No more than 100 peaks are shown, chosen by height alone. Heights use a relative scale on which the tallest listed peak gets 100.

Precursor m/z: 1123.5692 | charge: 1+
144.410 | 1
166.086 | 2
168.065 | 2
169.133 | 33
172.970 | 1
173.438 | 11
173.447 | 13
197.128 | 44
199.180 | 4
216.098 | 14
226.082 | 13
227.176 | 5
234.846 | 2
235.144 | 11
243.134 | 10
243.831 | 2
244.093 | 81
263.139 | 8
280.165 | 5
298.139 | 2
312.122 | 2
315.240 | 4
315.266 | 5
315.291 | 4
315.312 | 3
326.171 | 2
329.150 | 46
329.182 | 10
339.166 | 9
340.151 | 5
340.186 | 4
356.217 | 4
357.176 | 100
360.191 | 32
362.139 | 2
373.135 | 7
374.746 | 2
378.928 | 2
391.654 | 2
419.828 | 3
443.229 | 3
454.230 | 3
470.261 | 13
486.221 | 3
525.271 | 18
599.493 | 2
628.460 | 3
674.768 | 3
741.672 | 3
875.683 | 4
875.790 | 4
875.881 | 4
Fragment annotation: y1 +F (166.086); y2 +Y (329.150); y4 +PV (525.271); b2 +NE (244.093); b3 +I (357.176); b4 +I (470.261); a2 (216.098); a3 (329.182); internal-PV-CO (169.133); internal-PV (197.128); internal-II-CO (199.180); internal-II (227.176); internal-VY-CO (235.144); internal-EI (243.134); internal-VY (263.139); internal-EPV (326.171); internal-IEP (340.186); internal-EII (356.217); internal-PVY (360.191)
Proposed sequence: NEIIEPVYF
Confidence: very strong
Monoisotopic mass: 1122.5597 Da
Bonds covered: 6 of 8
Taxon: Homo sapiens
Neutral mass: 1122.562 Da
Residues the ladder does not order: N1-E2, P6-V7

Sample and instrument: Taxon: Homo sapiens. HLA class I immunopeptidome of a patient-derived epithelioid mesothelioma cell line, explored to find candidate tumor antigens (cancer testis antigens, endogenous retrovirus-derived and modified peptides) for vaccines. HLA-I peptides were immunoprecipitated from one cell line and fractionated into 10 pooled RP-HPLC fractions, each analysed by LC-MS/MS. Protease treatment was omitted before the peptides were measured. These spectra were measured on Orbitrap Fusion.